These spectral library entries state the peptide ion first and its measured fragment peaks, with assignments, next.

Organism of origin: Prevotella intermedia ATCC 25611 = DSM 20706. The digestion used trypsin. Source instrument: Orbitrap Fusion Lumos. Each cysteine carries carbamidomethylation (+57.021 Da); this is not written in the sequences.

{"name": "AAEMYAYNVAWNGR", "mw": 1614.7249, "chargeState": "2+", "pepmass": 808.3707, "peaks": [[102.054, 0.102, "imm E"], [115.086, 0.173, "a2"], [129.102, 0.033], [136.075, 0.271, "imm Y"], [143.081, 0.632, "b2"], [175.118, 0.117, "y1"], [201.087, 0.154, "int AE"], [207.112, 0.034, "int YA-CO"], [214.118, 0.061, "int NV"], [232.140, 0.104, "y2"], [233.095, 0.064, "int EM-CO"], [235.107, 0.092, "int YA"], [244.129, 0.059, "a3"], [261.090, 0.112, "int EM"], [261.123, 0.040], [267.116, 0.097, "int MY-CO"], [272.124, 0.853, "b3"], [278.114, 0.068, "int YN"], [295.111, 0.096, "int MY"], [298.140, 0.035], [306.145, 0.091], [327.166, 0.075], [329.156, 0.083, "y3-NH3"], [332.127, 0.089, "int AEM"], [343.161, 0.048], [346.183, 0.207, "y3"], [349.151, 0.061, "int AYN"], [366.148, 0.118, "int MYA"], [375.169, 0.032, "a4"], [377.182, 0.054, "int YNV"], [390.166, 0.176], [403.164, 0.126, "b4"], [406.143, 0.086, "int EMY-H2O"], [424.154, 0.038, "int EMY"], [429.181, 0.040], [435.187, 0.061], [437.185, 0.043], [448.220, 0.045, "int AYNV"], [477.180, 0.086], [495.189, 0.044, "int AEMY"], [506.224, 0.051], [515.236, 0.040, "y4-NH3"], [521.206, 0.082], [532.263, 0.351, "y4"], [538.233, 0.063, "a5"], [566.227, 0.075, "b5"], [586.274, 0.054, "y5-NH3"], [603.300, 0.634, "y5"], [616.364, 0.052], [637.265, 0.040, "b6"], [702.368, 0.254, "y6"], [799.386, 0.062, "y7-NH3"], [816.410, 0.549, "y7"], [827.381, 0.032], [962.448, 0.062, "y8-NH3"], [979.474, 0.859, "y8"], [1033.485, 0.048, "y9-NH3"], [1050.510, 1.000, "y9"], [1074.539, 0.038], [1196.552, 0.056, "y10-NH3"], [1213.573, 0.757, "y10"], [1344.613, 0.170, "y11"], [1473.661, 0.051, "y12"], [1474.657, 0.058, "y12 iso1"]]}
Chance of being right: 0.99

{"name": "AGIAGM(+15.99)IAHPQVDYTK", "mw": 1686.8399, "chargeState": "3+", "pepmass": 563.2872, "peaks": [[101.071, 0.054, "a2"], [110.071, 0.102, "imm H"], [129.066, 0.087, "b2"], [129.102, 0.233, "y1-H2O"], [130.086, 0.132, "y1-NH3"], [136.075, 0.217, "imm Y"], [143.118, 0.203, "int GI-CO"], [147.113, 0.263, "y1"], [157.133, 0.086, "int IA-CO"], [171.113, 0.100, "int GI"], [185.128, 0.067, "int IA"], [197.128, 0.066], [205.064, 0.097, "int GM(+15.99)"], [209.103, 0.068, "int AH"], [214.155, 0.102, "a3"], [218.150, 0.089], [230.150, 0.046, "y2-H2O"], [242.150, 0.436, "b3"], [244.165, 0.047], [248.160, 0.201, "y2"], [276.101, 0.175, "int AGM(+15.99)"], [285.192, 0.052, "a4"], [313.187, 0.056, "b4"], [318.148, 0.065, "int GM(+15.99)I"], [325.187, 0.059, "int PQV"], [361.190, 0.064], [389.185, 0.119, "int IAGM(+15.99)"], [396.224, 0.073], [411.223, 0.226, "y3"], [425.719, 0.058, "y7^2"], [440.214, 0.058, "int PQVD"], [460.222, 0.060], [462.245, 0.081, "int HPQV"], [494.247, 0.074, "y8^2"], [498.249, 0.048], [505.288, 0.059], [526.247, 0.196, "y4"], [529.766, 0.073, "y9^2"], [533.283, 0.132], [553.293, 0.220], [569.286, 0.080], [586.308, 0.113, "y10^2"], [597.281, 0.174], [625.318, 0.067, "y5"], [656.337, 0.344, "y12-CH4SO^2"], [659.825, 0.091, "y11^2"], [688.336, 0.610, "y12^2"], [691.855, 0.627, "y13-CH4SO^2"], [714.848, 0.051, "y13-H2O^2"], [723.855, 1.000, "y13^2"], [753.373, 0.059, "y6"], [780.895, 0.048], [808.907, 0.049, "y15^2"], [850.428, 1.000, "y7"], [866.485, 0.072], [913.388, 0.083], [965.446, 0.088], [969.477, 0.097, "y8-H2O"], [972.485, 0.064], [987.487, 0.348, "y8"], [1036.486, 0.143], [1058.524, 0.256, "y9"], [1171.603, 0.077, "y10"], [1199.550, 0.065]]}
Chance of being right: 0.99

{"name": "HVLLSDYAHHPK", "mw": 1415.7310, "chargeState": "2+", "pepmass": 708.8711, "peaks": [[110.071, 0.598, "imm H"], [129.102, 0.114, "y1-H2O"], [136.075, 0.055, "imm Y"], [147.112, 0.108, "y1"], [175.119, 0.292], [178.242, 0.185], [184.607, 0.054], [190.925, 0.051], [201.123, 0.061, "int LS"], [209.139, 0.967, "a2"], [209.496, 0.056], [213.160, 0.072, "int VL"], [218.469, 0.053], [226.155, 0.069, "y2-H2O"], [235.119, 0.063, "int HP"], [237.134, 1.000, "b2"], [244.165, 0.256, "y2"], [249.098, 0.060], [267.109, 0.210], [275.125, 0.066, "int HH"], [286.139, 0.117], [300.096, 0.053], [310.176, 0.067], [332.208, 0.387, "b3-H2O"], [338.182, 0.947], [350.219, 0.267, "b3"], [355.545, 0.051], [366.177, 0.391], [371.230, 0.060], [381.224, 0.128, "y3"], [387.003, 0.059], [391.595, 0.052], [461.249, 0.062], [463.303, 0.132, "b4"], [479.260, 0.103], [507.223, 0.071], [518.284, 0.074, "y4"], [534.341, 0.104], [544.187, 0.059], [558.253, 0.060], [592.345, 0.073], [648.420, 0.058], [683.291, 0.071], [687.309, 0.068], [690.384, 0.059], [691.306, 0.089], [691.426, 0.194], [711.287, 0.065], [752.383, 0.075, "y6"], [796.374, 0.094], [800.393, 0.113], [899.462, 0.111, "b8"], [909.455, 0.136], [937.452, 0.169], [954.441, 0.133, "y8"], [1008.530, 0.088, "a9"], [1035.486, 0.061], [1036.521, 0.221, "b9"], [1067.522, 0.166, "y9"], [1145.575, 0.073], [1173.579, 0.069, "b10"], [1174.580, 0.099, "b10 iso1"], [1180.612, 0.443, "y10"], [1198.068, 0.061]]}
Chance of being right: 0.99

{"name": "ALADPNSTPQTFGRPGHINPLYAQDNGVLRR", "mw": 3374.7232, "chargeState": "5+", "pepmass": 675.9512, "peaks": [[120.080, 0.115, "imm F"], [129.102, 0.098], [136.075, 0.095, "imm Y"], [147.113, 0.068], [157.133, 0.511, "a2"], [175.119, 0.065, "y1"], [185.128, 0.423, "b2"], [187.071, 0.056, "int AD"], [212.103, 0.177, "int PN"], [256.166, 0.068, "b3"], [277.085, 0.101], [281.125, 0.060], [357.722, 0.301, "y6^2"], [371.193, 0.084, "b4"], [400.183, 0.078, "int PNST"], [405.144, 0.285], [518.230, 0.114], [596.314, 0.073, "y10^2"], [598.874, 0.056], [602.115, 0.168], [623.303, 0.251], [648.098, 0.093], [652.349, 0.175], [652.598, 0.183], [652.849, 0.317], [701.385, 0.103, "y12^2"], [736.383, 0.068], [743.636, 0.075], [745.873, 0.064], [747.889, 0.084], [748.141, 0.169], [748.387, 0.129], [752.143, 0.214], [752.393, 0.189], [752.642, 0.343], [758.406, 0.081, "y13^2"], [758.906, 0.094, "y13^2 iso1"], [761.078, 0.070], [771.891, 0.064], [777.145, 0.061], [794.426, 0.152, "y21^3"], [803.889, 0.179], [833.440, 0.600], [837.112, 0.089, "y22^3"], [837.783, 0.070], [853.911, 0.087], [854.412, 0.324], [863.787, 0.088], [869.462, 1.000, "y23^3"], [870.219, 0.061], [903.142, 0.141, "y24^3"], [932.154, 0.264, "y25^3"], [939.468, 0.075], [946.524, 0.115], [956.493, 0.073], [961.515, 0.063], [965.171, 0.075], [970.168, 0.275, "y26^3"], [974.158, 0.131], [1002.519, 0.087, "y27^3"], [1057.568, 0.057], [1065.532, 0.071], [1174.585, 0.063, "b22^2"], [1833.576, 0.059]]}
Chance of being right: 0.99

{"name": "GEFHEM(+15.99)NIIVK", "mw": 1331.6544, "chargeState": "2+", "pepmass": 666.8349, "peaks": [[110.071, 0.452, "imm H"], [120.080, 0.388, "imm F"], [129.102, 0.900, "y1-H2O"], [130.086, 0.412, "y1-NH3"], [136.075, 0.089], [147.113, 1.000, "y1"], [159.076, 0.091, "a2"], [175.119, 0.292], [185.165, 0.079], [187.071, 0.163, "b2"], [228.171, 0.089, "y2-H2O"], [246.181, 0.894, "y2"], [253.094, 0.069], [257.140, 0.117, "int FH-CO"], [260.197, 0.075], [267.109, 0.116, "int HE"], [285.135, 0.164, "int FH"], [359.265, 0.236, "y3"], [414.178, 0.078, "int EFH"], [422.651, 0.079, "b7-NH3^2"], [431.164, 0.134, "b7^2"], [441.709, 0.070], [443.204, 0.217, "a4"], [449.251, 0.100], [455.707, 0.072], [465.196, 0.159], [468.269, 0.251, "y8-CH4SO^2"], [471.199, 0.257, "b4"], [473.708, 0.662], [487.706, 0.162, "b8^2"], [500.269, 0.399, "y8^2"], [541.804, 0.205, "y9-CH4SO^2"], [572.247, 0.083, "a5"], [573.803, 0.291, "y9^2"], [581.339, 0.077], [600.242, 0.270, "b5"], [603.324, 0.116], [622.367, 0.071], [634.836, 0.723, "precursor-CH4SO^2"], [641.272, 0.102], [649.364, 0.091], [669.430, 0.145, "y6-CH4SO"], [733.426, 0.108, "y6"], [747.277, 0.116, "b6"], [754.355, 0.096], [788.341, 0.125], [797.323, 0.215, "b7-CH4SO"], [798.472, 0.334, "y7-CH4SO"], [861.320, 0.699, "b7"], [862.471, 0.258, "y7"], [886.537, 0.098], [901.422, 0.064], [910.406, 0.414, "b8-CH4SO"], [935.531, 0.156, "y8-CH4SO"], [946.409, 0.175, "a8"], [956.393, 0.080, "b8-H2O"], [969.576, 0.064], [974.405, 0.738, "b8"], [999.531, 0.141, "y8"], [1023.490, 0.274, "b9-CH4SO"], [1059.499, 0.068, "a9"], [1087.489, 0.416, "b9"], [1122.557, 0.100, "b10-CH4SO"], [1186.555, 0.114, "b10"]]}
Chance of being right: 0.99

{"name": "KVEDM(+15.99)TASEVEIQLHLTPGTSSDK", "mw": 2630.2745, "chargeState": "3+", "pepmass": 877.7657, "peaks": [[107.173, 0.054], [109.086, 0.053], [110.071, 0.425, "imm H"], [120.080, 0.131], [129.066, 0.084], [129.102, 1.000, "y1-H2O"], [130.086, 0.171, "y1-NH3"], [136.075, 0.403], [136.080, 0.067], [143.117, 0.079], [147.112, 0.288, "y1"], [148.632, 0.075], [151.210, 0.070], [155.082, 0.069], [175.119, 0.153], [185.221, 0.082], [185.473, 0.082], [185.646, 0.089], [197.127, 0.084], [201.123, 0.127], [201.776, 0.098], [222.731, 0.090], [226.119, 0.104], [228.134, 0.131], [229.118, 0.091], [241.108, 0.090], [243.228, 0.080], [245.077, 0.099], [251.150, 0.119], [257.130, 0.095], [261.156, 0.193], [262.140, 0.114, "y2"], [325.923, 0.098], [349.170, 0.149, "y3"], [374.239, 0.121], [391.198, 0.193], [472.241, 0.182, "b4"], [504.282, 0.114], [545.219, 0.118, "int PGTSSD"], [556.378, 0.101], [626.325, 0.097], [673.318, 0.141, "y7-H2O"], [691.326, 0.740, "y7"], [792.374, 0.481, "y8"], [846.398, 0.136], [856.771, 0.137], [858.424, 0.113], [905.462, 0.127, "y9"], [906.463, 0.200], [907.488, 0.111], [920.975, 0.122, "y17^2"], [1006.452, 0.111], [1007.426, 0.112, "b9"], [1042.513, 0.364, "y10"], [1106.513, 0.127, "b10"], [1107.484, 0.123], [1126.543, 0.261], [1155.594, 0.149, "y11"], [1235.539, 0.139, "b11"], [1284.661, 0.153], [1691.753, 0.111]]}
Chance of being right: 0.99